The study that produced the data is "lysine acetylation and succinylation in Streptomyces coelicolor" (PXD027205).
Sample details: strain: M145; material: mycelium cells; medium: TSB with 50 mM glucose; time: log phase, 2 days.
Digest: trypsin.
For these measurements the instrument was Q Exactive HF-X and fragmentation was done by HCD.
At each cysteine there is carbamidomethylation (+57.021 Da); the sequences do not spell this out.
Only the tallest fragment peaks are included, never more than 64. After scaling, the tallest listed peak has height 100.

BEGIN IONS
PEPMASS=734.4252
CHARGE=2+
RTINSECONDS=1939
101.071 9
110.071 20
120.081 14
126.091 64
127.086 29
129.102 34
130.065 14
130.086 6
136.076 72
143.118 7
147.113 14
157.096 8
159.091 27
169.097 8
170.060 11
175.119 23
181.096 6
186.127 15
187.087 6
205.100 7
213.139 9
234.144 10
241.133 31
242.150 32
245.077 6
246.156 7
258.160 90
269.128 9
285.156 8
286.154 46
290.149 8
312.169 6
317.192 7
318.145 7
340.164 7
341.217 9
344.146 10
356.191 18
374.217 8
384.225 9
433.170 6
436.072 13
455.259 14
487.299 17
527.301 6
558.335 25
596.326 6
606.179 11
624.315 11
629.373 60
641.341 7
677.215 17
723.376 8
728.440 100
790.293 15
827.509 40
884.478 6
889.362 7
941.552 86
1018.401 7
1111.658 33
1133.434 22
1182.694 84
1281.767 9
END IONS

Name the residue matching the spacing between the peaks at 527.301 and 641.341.
The gap comes to 114.040. The residue that fits is asparagine (N), residue mass 114.043.

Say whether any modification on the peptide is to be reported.
Yes, specifically acetylation on K4.

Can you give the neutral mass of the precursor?
It comes to 1466.836 Da, via (m/z − 1.00728) × 2.

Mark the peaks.
175.119 -> y1 +R, 246.156 -> y2 +A, 317.192 -> y3 +A, 487.299 -> y5 +GL, 558.335 -> y6 +A, 629.373 -> y7 +A, 728.440 -> y8 +V, 827.509 -> y9 +V, 941.552 -> y10 +N, 1111.658 -> y11 +K[Acetyl], 1182.694 -> y12 +A, 1281.767 -> y13 +V, 286.154 -> b2 +WV, 527.301 -> b4 +AK[Acetyl], 641.341 -> b5 +N, 624.315 -> b5-NH3, 723.376 -> b6-NH3, 258.160 -> a2, 242.150 -> AK[Acetyl] internal, 285.156 -> K[Acetyl]N internal, 341.217 -> VAK[Acetyl] internal, 356.191 -> AK[Acetyl]N internal, 384.225 -> K[Acetyl]NV internal, 455.259 -> VAK[Acetyl]N internal, 126.091 -> K(ac)-NH3 immonium, 143.118 -> K(ac) immonium, 159.091 -> W immonium

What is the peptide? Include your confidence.
WVAK[Acetyl]NVVAAGLAAR
Chance of being right: 99%
Also possible: -